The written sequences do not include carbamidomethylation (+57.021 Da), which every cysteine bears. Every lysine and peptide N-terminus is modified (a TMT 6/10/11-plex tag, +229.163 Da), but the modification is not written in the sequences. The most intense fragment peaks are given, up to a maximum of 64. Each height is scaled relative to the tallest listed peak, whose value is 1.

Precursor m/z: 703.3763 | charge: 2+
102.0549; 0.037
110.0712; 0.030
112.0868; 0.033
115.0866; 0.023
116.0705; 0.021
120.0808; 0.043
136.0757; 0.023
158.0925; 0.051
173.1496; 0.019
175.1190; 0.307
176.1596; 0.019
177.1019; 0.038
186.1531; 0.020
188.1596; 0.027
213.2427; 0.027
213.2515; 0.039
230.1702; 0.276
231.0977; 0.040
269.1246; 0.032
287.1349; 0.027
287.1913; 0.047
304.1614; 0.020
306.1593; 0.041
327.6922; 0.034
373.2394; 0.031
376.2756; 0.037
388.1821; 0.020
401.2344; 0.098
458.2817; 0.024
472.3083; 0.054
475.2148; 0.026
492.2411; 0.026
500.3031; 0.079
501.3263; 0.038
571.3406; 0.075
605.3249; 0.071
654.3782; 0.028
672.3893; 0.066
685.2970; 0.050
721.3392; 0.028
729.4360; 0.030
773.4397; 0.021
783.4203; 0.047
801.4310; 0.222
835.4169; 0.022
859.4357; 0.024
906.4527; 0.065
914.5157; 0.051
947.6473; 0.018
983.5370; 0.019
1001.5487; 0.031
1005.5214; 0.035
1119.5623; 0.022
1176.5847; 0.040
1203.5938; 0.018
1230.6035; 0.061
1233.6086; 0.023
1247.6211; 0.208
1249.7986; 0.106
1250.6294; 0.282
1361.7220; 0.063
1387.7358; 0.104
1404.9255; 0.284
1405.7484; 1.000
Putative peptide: GNVATEISTER
Reliability: 99%
Chemical formula: C55[13C]4H101N16[15N]O22; Monoisotopic mass: 1404.7412 Da; Intensity explained: 60%; Backbone bonds with an ion: 10 of 10; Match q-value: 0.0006; Source protein: Apolipoprotein B-100 (APOB, P04114); Position in protein: 197-207; Observed mass: 1404.738 Da; Residues the ladder does not order: none
Ion assignments: 1405.75 precursor, 175.12 y1, 230.17 whole tag, 801.43 b6, 401.23 b2, 500.30 b3, 571.34 b4, 605.32 y5, 672.39 b5, 906.45 y8, 472.31 a3, 158.09 y1-NH3, 914.52 b7, 783.42 b6-H2O, 287.19 b1, 102.05 imm(E), 1005.52 y9, 112.09 imm(R-NH3), 373.24 a2, 1001.55 b8, 654.38 b5-H2O, 287.13 y2-NH3, 475.21 y4-NH3, 492.24 y4, 1119.56 y10, 835.42 y7, 773.44 a6, 388.18 y3-NH3, 304.16 y2, 983.54 b8-H2O

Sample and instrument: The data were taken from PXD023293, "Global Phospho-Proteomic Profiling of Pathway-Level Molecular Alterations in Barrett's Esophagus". Sample from Homo sapiens. The enzyme used for digestion was trypsin. Spectrometer: Q Exactive HF-X. Fragment peaks have been charge-reduced to 1+ wherever their charge could be determined.